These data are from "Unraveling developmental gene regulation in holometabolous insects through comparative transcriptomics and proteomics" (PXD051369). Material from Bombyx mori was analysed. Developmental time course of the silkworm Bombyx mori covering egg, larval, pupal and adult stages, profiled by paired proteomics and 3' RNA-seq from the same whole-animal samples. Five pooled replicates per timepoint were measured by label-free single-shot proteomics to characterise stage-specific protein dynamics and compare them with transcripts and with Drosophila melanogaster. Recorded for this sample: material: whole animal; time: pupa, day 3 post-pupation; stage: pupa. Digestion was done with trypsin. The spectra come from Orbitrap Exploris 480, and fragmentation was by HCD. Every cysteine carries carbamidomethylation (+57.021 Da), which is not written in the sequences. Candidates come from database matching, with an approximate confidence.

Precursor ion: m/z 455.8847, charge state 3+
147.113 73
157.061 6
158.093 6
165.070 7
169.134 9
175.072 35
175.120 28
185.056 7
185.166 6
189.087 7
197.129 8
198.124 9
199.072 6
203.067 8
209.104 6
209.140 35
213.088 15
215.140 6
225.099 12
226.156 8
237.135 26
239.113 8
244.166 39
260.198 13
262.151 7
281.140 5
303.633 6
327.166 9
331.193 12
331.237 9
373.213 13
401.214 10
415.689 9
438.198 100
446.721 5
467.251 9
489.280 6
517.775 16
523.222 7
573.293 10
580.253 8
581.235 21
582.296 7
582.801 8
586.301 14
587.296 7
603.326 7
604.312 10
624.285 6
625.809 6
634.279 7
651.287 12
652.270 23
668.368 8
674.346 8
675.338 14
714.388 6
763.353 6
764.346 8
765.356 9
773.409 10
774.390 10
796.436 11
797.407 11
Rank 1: DSETHQSLHSPK 0.99
Mods: none
Molecular formula: C56H88N18O22
Error: +0.2 ppm
Share of listed intensity explained: 30%
Backbone bonds with an ion: 9 of 11
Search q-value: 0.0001
Protein match: Uncharacterized protein (A0A8R2GBH3)
Order not fixed by the main ion series: S7-H9
Ion assignments:
y1: 147.113
y2: 244.166
a2: 175.072
y9++: 517.775
y3: 331.193
y7: 796.436
y10-H2O++: 573.293
y8++: 467.251
y2-H2O: 226.156
y10++ 13C: 582.801
b2: 203.067
y6: 668.368
y10++: 582.296
b2-H2O: 185.056
y11++: 625.809